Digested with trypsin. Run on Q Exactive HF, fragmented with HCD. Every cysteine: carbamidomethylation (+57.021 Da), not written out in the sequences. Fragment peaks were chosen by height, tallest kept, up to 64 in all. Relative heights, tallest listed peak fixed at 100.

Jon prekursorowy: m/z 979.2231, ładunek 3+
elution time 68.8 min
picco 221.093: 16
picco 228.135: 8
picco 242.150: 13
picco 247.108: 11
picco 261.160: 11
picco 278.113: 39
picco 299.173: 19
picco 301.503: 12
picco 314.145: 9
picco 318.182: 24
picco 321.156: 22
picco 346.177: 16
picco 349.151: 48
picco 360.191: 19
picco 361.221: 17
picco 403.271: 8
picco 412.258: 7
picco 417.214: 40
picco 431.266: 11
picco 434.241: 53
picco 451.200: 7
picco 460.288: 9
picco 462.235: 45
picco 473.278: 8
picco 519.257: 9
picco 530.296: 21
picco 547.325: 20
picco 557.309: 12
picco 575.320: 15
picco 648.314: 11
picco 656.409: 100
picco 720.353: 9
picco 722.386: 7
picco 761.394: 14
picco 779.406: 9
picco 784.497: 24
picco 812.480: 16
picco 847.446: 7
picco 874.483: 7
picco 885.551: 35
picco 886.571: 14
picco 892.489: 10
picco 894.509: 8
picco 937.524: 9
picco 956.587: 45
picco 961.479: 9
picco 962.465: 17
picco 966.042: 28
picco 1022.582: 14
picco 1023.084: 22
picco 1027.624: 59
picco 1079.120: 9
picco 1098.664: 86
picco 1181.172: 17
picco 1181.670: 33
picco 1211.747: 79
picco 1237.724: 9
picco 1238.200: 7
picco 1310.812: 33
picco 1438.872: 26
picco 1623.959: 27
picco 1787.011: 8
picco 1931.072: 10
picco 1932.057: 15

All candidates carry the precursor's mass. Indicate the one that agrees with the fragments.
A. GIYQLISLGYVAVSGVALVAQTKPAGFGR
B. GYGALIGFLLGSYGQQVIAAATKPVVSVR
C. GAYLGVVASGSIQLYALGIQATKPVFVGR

B, namely GYGALIGFLLGSYGQQVIAAATKPVVSVR. b and y ions that find a matching peak: 4 for A, 28 for B and 2 for C.

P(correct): 99%
Peak labels:
- b2, 221.09
- internal QV, 228.14
- internal GAL, 242.15
- internal FL, 261.16
- b3, 278.11
- internal GQQ, 314.15
- internal IGF, 318.18
- a4, 321.16
- b4, 349.15
- y3, 361.22
- internal QVIA, 412.26
- internal LIGF, 431.27
- a5, 434.24
- y4, 460.29
- b5, 462.24
- a6, 547.33
- b6-H2O, 557.31
- b6, 575.32
- y6, 656.41
- b8-H2O, 761.39
- b8, 779.41
- y7, 784.50
- y16^2+, 812.48
- b9-H2O, 874.48
- y8, 885.55
- b9, 892.49
- y18^2+, 937.52
- y9, 956.59
- y19^2+, 966.04
- y20^2+, 1022.58
- y20^2+ iso1, 1023.08
- y10, 1027.62
- y21^2+, 1079.12
- y11, 1098.66
- y23^2+, 1181.17
- y23^2+ iso1, 1181.67
- y12, 1211.75
- y24^2+, 1237.72
- y13, 1310.81
- y14, 1438.87
- y16, 1623.96
- y17, 1787.01
- y19, 1931.07